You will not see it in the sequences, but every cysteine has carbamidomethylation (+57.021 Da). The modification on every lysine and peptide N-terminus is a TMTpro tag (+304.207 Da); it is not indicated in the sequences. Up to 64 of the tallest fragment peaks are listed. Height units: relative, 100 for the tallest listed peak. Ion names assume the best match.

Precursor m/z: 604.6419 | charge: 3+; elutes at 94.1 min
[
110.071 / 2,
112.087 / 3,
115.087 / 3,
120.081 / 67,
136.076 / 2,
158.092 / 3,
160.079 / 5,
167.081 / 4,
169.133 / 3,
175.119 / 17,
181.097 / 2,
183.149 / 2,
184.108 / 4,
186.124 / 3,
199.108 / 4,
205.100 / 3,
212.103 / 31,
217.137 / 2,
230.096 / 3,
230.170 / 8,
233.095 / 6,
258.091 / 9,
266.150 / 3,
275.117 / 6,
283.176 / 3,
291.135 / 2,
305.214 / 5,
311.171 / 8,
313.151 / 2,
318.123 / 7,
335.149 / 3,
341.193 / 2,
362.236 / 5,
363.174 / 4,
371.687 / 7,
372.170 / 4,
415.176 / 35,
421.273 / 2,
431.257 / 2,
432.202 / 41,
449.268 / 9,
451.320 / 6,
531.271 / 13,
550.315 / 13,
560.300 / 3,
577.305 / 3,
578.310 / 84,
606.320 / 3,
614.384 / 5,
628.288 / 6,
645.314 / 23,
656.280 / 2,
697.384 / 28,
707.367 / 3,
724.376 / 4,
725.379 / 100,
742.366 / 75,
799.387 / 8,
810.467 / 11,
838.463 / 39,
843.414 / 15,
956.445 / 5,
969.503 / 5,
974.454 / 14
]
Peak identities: {"112.087": "imm. R-NH3", "120.081": "imm. F", "158.092": "y1-NH3", "175.119": "y1", "181.097": "int(TP-H2O)", "184.108": "int(PN-CO)", "199.108": "int(TP)", "205.100": "int(MT-CO)", "212.103": "int(PN)", "230.096": "int(PC-CO)", "233.095": "int(MT)", "258.091": "int(PC)", "305.214": "intact tag", "311.171": "int(PNV)", "313.151": "int(TPN)", "318.123": "y2-NH3", "335.149": "y2", "362.236": "b1", "363.174": "y6-NH3++", "371.687": "y6++", "415.176": "y3-NH3", "421.273": "a2", "431.257": "b2-H2O", "432.202": "y3", "449.268": "b2", "531.271": "y4", "550.315": "a3", "560.300": "b3-H2O", "578.310": "b3", "628.288": "y5-NH3", "645.314": "y5", "697.384": "a4", "707.367": "b4-H2O", "725.379": "b4", "742.366": "y6", "810.467": "a5", "838.463": "b5", "843.414": "y7", "956.445": "y8-H2O", "969.503": "b6", "974.454": "y8"}
Ranking:
1. GSEFLMTPNVPCR, confident
Modifications: only the fixed ones | Theoretical neutral mass: 1810.9031 Da | Mass error: +0.4 ppm | Intensity explained: 89% | Protein match: A-kinase anchor protein SPHKAP (SPHKAP, Q2M3C7) | Protein positions: 965-977 | Species: Homo sapiens | Precursor neutral mass: 1810.904 Da

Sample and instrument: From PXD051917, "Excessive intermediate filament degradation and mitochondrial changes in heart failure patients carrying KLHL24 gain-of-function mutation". organism=Homo sapiens. The digest was prepared with trypsin. Spectra from Orbitrap Exploris 480, fragmentation method HCD.